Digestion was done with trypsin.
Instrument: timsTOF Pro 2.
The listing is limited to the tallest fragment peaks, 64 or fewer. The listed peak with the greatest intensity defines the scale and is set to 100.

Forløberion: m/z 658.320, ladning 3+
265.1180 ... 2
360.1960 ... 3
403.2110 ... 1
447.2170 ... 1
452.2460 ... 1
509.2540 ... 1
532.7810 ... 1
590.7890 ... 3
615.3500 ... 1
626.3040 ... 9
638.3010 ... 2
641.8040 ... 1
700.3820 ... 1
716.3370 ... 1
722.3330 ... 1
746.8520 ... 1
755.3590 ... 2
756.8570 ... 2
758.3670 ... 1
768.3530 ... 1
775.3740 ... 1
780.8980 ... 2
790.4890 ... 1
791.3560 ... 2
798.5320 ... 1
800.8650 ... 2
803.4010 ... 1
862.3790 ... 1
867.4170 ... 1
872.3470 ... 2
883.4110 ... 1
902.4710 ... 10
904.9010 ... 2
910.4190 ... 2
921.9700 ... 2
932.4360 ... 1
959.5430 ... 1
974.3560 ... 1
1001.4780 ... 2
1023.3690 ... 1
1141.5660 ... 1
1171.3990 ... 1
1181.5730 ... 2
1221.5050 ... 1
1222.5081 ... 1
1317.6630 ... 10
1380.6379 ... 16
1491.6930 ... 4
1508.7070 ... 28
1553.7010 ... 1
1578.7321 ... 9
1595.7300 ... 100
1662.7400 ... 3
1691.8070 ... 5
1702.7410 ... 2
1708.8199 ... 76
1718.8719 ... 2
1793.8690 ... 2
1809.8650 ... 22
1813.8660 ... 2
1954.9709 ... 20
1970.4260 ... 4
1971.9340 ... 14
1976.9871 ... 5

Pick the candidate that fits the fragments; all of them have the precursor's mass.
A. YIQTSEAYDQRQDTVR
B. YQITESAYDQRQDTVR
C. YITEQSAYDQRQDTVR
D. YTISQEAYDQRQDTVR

Final answer: D, YTISQEAYDQRQDTVR. Series b and y, matched ions: 7 for A, 6 for B, 7 for C and 11 for D.

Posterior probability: 0.99
Assigned peaks: b2 at 265.1180; b3-H2O at 360.1960; b4-H2O at 447.2170; y8 2+ at 509.2540; y9 2+ at 590.7890; y10 2+ at 626.3040; b6 at 722.3330; y7 at 902.4710; y11 at 1380.6379; y12-NH3 at 1491.6930; y12 at 1508.7070; y13-NH3 at 1578.7321; y13 at 1595.7300; y14-NH3 at 1691.8070; y14 at 1708.8199; y15 at 1809.8650